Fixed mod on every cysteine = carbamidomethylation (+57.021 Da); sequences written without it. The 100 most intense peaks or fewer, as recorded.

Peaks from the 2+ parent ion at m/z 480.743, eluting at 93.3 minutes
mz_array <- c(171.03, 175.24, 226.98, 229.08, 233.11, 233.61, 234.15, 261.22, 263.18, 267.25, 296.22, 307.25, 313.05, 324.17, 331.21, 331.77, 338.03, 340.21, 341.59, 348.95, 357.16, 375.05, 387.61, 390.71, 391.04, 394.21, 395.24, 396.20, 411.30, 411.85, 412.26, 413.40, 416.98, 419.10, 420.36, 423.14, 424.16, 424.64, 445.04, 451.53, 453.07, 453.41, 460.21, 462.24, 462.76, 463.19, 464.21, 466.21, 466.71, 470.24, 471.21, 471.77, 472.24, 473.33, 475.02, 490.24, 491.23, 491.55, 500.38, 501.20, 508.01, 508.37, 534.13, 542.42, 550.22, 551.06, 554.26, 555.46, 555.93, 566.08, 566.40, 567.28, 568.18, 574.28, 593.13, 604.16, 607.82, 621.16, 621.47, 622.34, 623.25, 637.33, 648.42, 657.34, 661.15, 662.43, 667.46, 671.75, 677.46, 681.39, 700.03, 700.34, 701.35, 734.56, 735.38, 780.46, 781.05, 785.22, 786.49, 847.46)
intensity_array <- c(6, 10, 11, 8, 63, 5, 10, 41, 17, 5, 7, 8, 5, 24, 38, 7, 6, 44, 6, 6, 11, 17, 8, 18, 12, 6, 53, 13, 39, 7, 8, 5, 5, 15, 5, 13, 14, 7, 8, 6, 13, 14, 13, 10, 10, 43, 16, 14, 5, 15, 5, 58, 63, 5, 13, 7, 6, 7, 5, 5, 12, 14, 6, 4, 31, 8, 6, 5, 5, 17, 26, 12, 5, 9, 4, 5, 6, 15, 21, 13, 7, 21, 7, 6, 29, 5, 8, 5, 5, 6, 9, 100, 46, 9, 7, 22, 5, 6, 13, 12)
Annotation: 175.24 = y1, 419.10 = y3, 550.22 = y4, 621.16 = y5, 847.46 = y7, 340.21 = b3, 411.30 = b4, 542.42 = b5, 657.34 = b6, 786.49 = b7, 471.77 = p-H2O++, 551.06 = y4 M+1
Best hit: [Acetyl]-ALLAMDER, probability 0.99
Modifications: acetylation on the N-terminus | Elemental formula: C40H69N11O14S | Calculated mass: 959.4746 Da | Cleavages seen: 6 of 7 | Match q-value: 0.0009 | Protein: Phosphatidic acid phosphatase type 2/haloperoxidase domain-containing protein (AB1Y20_015006, A0AB34JZ40) | Position in protein: 2-9 | Precursor neutral mass: 959.471 Da | Order not shown by the fragments: none

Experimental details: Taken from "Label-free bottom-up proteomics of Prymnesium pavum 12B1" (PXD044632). Origin (species): Prymnesium parvum. Conditions of this sample: strain: 12B1; material: lyophilized cell pellet; extract: tryptic peptides (urea/SDS lysate). The protein sample was treated with trypsin for digestion. These are CID spectra acquired on Orbitrap Fusion. Fragment masses are of low resolution, good to about 0.5 m/z.